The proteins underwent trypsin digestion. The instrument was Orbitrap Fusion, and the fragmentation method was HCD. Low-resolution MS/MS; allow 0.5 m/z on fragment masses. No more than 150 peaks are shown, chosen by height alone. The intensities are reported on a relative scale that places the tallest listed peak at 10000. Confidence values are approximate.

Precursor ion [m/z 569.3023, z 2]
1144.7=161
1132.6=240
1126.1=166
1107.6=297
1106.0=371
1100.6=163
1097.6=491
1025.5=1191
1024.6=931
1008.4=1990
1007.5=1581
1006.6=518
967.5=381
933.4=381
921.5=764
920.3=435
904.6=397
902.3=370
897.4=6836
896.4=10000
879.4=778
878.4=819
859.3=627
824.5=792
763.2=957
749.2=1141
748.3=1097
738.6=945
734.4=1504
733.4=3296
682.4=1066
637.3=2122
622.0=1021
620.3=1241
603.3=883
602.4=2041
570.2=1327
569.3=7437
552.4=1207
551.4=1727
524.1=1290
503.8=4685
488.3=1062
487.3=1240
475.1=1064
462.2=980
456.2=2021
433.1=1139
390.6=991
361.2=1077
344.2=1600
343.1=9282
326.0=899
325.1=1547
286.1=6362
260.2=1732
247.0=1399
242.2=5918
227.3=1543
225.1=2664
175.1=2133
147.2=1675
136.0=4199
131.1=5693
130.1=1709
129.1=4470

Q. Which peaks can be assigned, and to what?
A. 129.1 [y1-H2O+], 136.0 [Y immonium], 147.2 [y1+], 225.1 [b2-NH3+], 242.2 [b2+], 260.2 [y2+], 487.3 [y4+], 602.4 [y5+], 603.3 [y5+ 13C], 733.4 [y6+], 734.4 [y6+ 13C], 748.3 [b6-NH3+], 878.4 [b7+], 896.4 [y7+], 897.4 [y7+ 13C], 1006.6 [y8-H2O+], 1007.5 [y8-NH3+], 1024.6 [y8+]

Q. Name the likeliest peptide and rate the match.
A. IQYMDNLLK
Reliability: 99%
Alternative assignments: none

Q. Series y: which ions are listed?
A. y1, y2, y4, y5, y6, y7 and y8.

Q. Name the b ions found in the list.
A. b2 and b7.

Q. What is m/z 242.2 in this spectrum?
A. m/z 242.2 is b2+: the first 2 residues (IQ), charge 1+.

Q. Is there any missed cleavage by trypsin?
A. No.